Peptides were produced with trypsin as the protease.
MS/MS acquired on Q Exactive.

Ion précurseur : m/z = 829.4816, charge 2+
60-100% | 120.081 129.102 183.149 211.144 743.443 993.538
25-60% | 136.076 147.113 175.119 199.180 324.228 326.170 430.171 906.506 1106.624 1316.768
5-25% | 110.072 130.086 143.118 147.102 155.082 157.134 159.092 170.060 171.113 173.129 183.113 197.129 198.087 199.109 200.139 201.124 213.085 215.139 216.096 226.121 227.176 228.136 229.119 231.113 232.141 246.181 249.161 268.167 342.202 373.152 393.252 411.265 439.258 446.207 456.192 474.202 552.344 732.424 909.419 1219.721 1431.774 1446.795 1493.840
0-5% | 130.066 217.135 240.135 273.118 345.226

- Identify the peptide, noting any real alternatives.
  - ILDPLLSYPSTILGR (very strong, 99%)

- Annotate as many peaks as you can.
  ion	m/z
y1	175.12
y2	232.14
y3	345.23
y7	743.44
y8	906.51
y9	993.54
y10	1106.62
y11	1219.72
y12	1316.77
y13	1431.77
b2	227.18
b3	342.20
b4	439.26
b5	552.34
a2	199.18
internal PLL	324.23
internal LDP	326.17
immonium Y	136.08

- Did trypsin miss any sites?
  Zero.